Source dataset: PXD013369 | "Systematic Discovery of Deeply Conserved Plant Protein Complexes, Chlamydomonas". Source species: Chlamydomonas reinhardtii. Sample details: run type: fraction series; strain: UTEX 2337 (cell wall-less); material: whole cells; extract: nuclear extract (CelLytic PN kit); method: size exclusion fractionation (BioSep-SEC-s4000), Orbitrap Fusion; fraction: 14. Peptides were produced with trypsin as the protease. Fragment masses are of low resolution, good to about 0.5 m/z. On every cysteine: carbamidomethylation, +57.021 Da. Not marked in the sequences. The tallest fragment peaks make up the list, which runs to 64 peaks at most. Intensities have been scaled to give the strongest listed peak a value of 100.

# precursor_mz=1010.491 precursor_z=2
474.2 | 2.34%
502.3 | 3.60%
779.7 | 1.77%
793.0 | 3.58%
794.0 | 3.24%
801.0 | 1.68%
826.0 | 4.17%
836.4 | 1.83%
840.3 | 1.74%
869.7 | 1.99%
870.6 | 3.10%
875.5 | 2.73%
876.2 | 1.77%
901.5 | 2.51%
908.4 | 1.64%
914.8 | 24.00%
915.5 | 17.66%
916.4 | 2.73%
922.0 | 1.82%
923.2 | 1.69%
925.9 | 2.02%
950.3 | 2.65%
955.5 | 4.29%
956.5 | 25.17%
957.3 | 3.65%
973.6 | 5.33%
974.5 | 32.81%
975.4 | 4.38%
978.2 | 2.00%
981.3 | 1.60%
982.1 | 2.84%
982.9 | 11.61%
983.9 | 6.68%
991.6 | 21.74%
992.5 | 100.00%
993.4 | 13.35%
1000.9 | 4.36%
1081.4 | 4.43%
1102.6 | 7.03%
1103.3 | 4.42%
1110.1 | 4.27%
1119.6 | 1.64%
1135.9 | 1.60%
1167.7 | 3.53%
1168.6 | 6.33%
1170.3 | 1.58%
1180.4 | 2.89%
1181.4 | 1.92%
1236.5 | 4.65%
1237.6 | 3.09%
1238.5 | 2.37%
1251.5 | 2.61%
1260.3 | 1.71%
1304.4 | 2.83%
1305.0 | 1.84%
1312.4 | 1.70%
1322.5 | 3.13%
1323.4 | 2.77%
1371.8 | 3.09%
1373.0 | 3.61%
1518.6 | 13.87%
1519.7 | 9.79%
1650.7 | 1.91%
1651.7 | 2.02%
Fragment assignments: 474.2 = a5, 502.3 = b5, 901.5 = y18++, 950.3 = y9, 1081.4 = y10, 1167.7 = b12-NH3, 1180.4 = y11, 1181.4 = y11 13C, 1251.5 = y12, 1304.4 = y13-H2O, 1322.5 = y13, 1323.4 = y13 13C, 1518.6 = y15, 1519.7 = y15 13C
Candidates, best first:
* M(ox)ALGLPVAAVMNCADNTGAK (confidence 90%)
PTMs: oxidation on M1; Calculated mass: 2018.9588 Da; Share of listed intensity explained: 14%; Cleavages seen: 7 of 19; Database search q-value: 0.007